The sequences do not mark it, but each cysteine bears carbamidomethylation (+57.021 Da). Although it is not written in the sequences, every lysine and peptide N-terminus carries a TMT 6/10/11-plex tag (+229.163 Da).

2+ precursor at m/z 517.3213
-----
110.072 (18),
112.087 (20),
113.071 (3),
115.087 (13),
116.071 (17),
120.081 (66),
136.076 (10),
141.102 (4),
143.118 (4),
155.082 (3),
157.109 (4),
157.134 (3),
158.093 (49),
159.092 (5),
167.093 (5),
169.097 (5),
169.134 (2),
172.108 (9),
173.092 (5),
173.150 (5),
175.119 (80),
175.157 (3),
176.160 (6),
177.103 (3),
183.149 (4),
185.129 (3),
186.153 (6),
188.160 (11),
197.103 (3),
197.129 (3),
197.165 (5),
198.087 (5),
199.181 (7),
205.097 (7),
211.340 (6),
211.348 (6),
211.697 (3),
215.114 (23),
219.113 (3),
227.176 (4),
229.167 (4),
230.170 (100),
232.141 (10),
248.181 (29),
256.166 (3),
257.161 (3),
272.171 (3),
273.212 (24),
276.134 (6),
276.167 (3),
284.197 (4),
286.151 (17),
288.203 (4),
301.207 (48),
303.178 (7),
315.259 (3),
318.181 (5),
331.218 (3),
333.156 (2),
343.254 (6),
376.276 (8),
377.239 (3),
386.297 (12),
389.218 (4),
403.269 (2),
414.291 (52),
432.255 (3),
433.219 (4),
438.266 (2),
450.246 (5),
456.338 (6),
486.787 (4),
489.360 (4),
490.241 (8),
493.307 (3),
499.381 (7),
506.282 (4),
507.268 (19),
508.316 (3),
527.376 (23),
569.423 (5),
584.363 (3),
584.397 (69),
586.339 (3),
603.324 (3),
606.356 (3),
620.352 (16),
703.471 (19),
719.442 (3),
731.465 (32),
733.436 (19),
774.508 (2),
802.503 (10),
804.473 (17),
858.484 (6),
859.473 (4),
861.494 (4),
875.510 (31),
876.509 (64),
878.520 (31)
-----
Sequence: ALIGFAGR (prob. 99%)
Calculated monoisotopic mass: 1032.6283 Da; Precursor mass error: -0.2 ppm; Intensity explained: 64%; Cleavages seen: 7 of 7; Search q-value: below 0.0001; From protein: Acetyl-coenzyme A carboxylase carboxyl transferase subunit beta (accD, Q54776); Measured neutral mass: 1032.628 Da; Stretches of unproven order: none
Peaks accounted for: y1 175.119; y2 232.141; y3 303.178; y4 450.246; y5 507.268; y6 620.352; y7 733.436; b1 301.207; b2 414.291; b3 527.376; b4 584.397; b5 731.465; b6 802.503; y1-H2O 157.109; y1-NH3 158.093; y2-NH3 215.114; y3-NH3 286.151; y4-NH3 433.219; y5-NH3 490.241; y6-NH3 603.324; a1 273.212; a2 386.297; a3 499.381; a5 703.471; a6 774.508; parent-H2O++ 508.316; GF-CO internal 177.103; LI-CO internal 199.181; GF internal 205.097; FA internal 219.113; LI internal 227.176; GFA internal 276.134; LIG internal 284.197; IGF internal 318.181; GFAG internal 333.156; IGFA internal 389.218; imm(R-NH3) 112.087; imm(F) 120.081; tag ion 230.170

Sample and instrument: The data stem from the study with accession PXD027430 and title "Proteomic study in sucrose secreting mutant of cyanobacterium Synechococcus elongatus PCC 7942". Sampled organism(s): Synechococcus elongatus PCC 7942 = FACHB-805. Recorded for this sample: strain: PCC 7942. Proteins were subjected to digestion with trypsin. These spectra were measured on Q Exactive HF.